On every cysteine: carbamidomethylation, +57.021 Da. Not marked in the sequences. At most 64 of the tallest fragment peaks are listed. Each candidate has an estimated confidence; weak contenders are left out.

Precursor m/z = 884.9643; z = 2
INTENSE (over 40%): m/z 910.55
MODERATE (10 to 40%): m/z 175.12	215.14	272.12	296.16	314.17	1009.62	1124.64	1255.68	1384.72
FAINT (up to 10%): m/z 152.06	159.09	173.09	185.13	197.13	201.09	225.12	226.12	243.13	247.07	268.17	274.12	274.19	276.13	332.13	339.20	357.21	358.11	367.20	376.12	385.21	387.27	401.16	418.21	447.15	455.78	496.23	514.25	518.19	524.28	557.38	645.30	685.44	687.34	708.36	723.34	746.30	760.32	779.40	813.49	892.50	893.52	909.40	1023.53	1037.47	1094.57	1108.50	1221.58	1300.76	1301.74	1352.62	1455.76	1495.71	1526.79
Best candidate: EIAAEMDVPQGAGLIVR [very high]
Chemical formula: C76H129N21O25S | Precursor error: -2.8 ppm | Matched intensity: 81% | Bonds covered: 13 of 16 | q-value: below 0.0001 | Observed mass: 1767.914 Da
Peak identities:
173.09: int. AE-CO
175.12: y1
185.13: int. IA
197.13: int. VP
201.09: int. AE
215.14: a2
225.12: b2-H2O
226.12: int. PQ
243.13: b2
247.07: int. MD
272.12: int. AAE
274.19: y2
296.16: b3-H2O
314.17: b3
332.13: int. AEM
357.21: a4
358.11: int. EMD-H2O
367.20: b4-H2O
376.12: int. EMD
385.21: b4
387.27: y3
447.15: int. AEMD
455.78: y9^2
496.23: b5-H2O
514.25: b5
524.28: int. PQGAGL
557.38: y5
645.30: b6
685.44: y7
760.32: b7
813.49: y8
893.52: y9-NH3
910.55: y9
1009.62: y10
1124.64: y11
1255.68: y12
1384.72: y13
1455.76: y14
1526.79: y15

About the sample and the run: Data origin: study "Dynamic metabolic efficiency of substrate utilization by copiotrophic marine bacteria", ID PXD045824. The study's record names Alteromonas macleodii and Ruegeria pomeroyi DSS-3. Experimental condition: strain: DSS-3; material: cells; medium: glucose + acetate. For digestion, trypsin was used. Instrument: Orbitrap Fusion.